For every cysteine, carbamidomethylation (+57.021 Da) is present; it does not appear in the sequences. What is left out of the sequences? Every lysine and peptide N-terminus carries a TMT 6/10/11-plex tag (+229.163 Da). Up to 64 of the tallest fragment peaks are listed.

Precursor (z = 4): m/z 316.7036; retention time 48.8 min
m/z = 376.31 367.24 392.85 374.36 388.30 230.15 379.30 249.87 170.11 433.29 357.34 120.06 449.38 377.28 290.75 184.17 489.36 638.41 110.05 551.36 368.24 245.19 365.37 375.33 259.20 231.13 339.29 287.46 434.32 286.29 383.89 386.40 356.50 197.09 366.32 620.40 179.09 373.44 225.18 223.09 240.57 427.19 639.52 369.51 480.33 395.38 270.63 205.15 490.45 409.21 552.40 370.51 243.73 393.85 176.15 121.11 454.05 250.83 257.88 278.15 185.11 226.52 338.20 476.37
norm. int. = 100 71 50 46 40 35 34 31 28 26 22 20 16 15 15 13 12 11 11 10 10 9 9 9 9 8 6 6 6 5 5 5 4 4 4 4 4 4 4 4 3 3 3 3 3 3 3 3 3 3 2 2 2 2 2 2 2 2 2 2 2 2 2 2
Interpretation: HLASHIK
Est. probability: 0.99
Mods: only the fixed ones; Elemental formula: C52[13C]8H100N14[15N]2O13; Mass error: -0.9 ppm; Share of listed intensity explained: 57%; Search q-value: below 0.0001; Protein: Nebulin (Neb, A0A571BF58); Taxon: Mus musculus; Observed mass: 1262.785 Da; Order taken from the database: none
Assigned peaks: y1 376.31, y2 489.36, y2++ 245.19, y4++ 357.34, y5++ 392.85, y6++ 449.38, b1 367.24, b1++ 184.17, b2 480.33, b3 551.36, b4 638.41, b5++ 388.30, b5+++ 259.20, b4-H2O 620.40, b5-H2O++ 379.30, immonium H 110.05, b1 13C 368.24, y1 13C 377.28, y2 13C 490.45, b3 13C 552.40, b4 13C 639.52

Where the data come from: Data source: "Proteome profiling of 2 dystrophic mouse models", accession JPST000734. Sample species: Mus musculus. The sample: strain: C57BL/6 background; material: tibialis anterior muscle; health: mixed: healthy and Duchenne muscular dystrophy models; time: 16 weeks of age; multiplexed genotypes: wild type, mdx, mdx52 (3 mice each). The proteins were cleaved with trypsin. How were the spectra acquired? On Q Exactive, using CID. Fragment masses are of low resolution, good to about 0.5 m/z.